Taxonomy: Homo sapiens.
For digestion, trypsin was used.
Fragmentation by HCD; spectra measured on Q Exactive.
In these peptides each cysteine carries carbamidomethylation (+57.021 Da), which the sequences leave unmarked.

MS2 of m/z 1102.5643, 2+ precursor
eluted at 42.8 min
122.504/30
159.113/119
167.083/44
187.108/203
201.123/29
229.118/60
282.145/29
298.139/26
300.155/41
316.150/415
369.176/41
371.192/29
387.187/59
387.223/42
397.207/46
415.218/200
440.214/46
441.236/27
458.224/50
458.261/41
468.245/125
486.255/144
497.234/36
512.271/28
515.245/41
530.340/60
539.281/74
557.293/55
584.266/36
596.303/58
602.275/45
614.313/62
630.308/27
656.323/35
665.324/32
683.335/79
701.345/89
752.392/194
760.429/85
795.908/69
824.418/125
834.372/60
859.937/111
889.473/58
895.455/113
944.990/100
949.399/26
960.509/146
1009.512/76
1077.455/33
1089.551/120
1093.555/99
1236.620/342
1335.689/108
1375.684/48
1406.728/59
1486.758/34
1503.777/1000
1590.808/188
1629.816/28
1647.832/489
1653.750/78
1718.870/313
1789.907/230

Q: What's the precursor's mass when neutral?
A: 2203.114 Da. Working: subtract the proton mass 1.00728 from the m/z, then multiply by 2.

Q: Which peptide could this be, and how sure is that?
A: SVEVAAGSPAVFEAETERAGVK
Estimated confidence: 0.99

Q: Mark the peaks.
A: 530.340 -> y5, 760.429 -> y7, 889.473 -> y8, 960.509 -> y9, 1089.551 -> y10, 1236.620 -> y11, 1335.689 -> y12, 1406.728 -> y13, 1503.777 -> y14, 752.392 -> y14++, 1590.808 -> y15, 795.908 -> y15++, 1647.832 -> y16, 824.418 -> y16++, 1718.870 -> y17, 859.937 -> y17++, 1789.907 -> y18, 895.455 -> y18++, 944.990 -> y19++, 1009.512 -> y20++, 187.108 -> b2, 316.150 -> b3, 415.218 -> b4, 486.255 -> b5, 557.293 -> b6, 614.313 -> b7, 701.345 -> b8, 1486.758 -> y14-NH3, 1629.816 -> y16-H2O, 298.139 -> b3-H2O, 397.207 -> b4-H2O, 468.245 -> b5-H2O, 539.281 -> b6-H2O, 596.303 -> b7-H2O, 683.335 -> b8-H2O, 159.113 -> a2, 387.223 -> a4, 458.261 -> a5, 1093.555 -> prec-H2O++, 201.123 -> int(VE-CO), 229.118 -> int(VE), 282.145 -> int(EVA-H2O), 300.155 -> int(EVA), 371.192 -> int(EVAA)